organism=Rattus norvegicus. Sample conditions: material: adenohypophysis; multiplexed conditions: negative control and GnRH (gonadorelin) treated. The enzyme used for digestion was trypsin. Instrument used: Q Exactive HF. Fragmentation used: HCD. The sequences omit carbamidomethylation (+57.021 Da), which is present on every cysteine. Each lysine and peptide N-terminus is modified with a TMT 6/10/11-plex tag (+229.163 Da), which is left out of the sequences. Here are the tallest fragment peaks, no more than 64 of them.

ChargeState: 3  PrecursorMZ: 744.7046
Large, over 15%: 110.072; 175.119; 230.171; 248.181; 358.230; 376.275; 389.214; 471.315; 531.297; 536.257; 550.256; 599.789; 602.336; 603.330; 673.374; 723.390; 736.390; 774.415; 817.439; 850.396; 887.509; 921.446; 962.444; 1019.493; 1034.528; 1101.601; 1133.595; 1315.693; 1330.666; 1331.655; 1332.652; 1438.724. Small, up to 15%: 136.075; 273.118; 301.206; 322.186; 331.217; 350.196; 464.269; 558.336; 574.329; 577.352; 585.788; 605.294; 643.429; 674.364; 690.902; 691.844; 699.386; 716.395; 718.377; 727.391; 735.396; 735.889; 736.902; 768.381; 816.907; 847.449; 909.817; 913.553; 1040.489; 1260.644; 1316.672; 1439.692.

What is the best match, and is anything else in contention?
{"SGCAIEDHVIAGNVEEFR": "confident, 99%"}

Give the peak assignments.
[(110.072, "Imm-H"), (175.119, "y1"), (230.171, "cleaved tag"), (322.186, "y2"), (550.256, "b8(2+)"), (599.789, "b9(2+)"), (605.294, "b4"), (691.844, "b11(2+)"), (718.377, "b5"), (768.381, "b13-H2O(2+)"), (921.446, "y8"), (962.444, "b7"), (1034.528, "y9"), (1133.595, "y10")]

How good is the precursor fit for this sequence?
+3.4 ppm, based on a calculated m/z of 744.7021.

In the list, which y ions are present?
y1, y2, y8, y9 and y10.

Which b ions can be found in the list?
b4, b5, b7, b8, b9 and b11.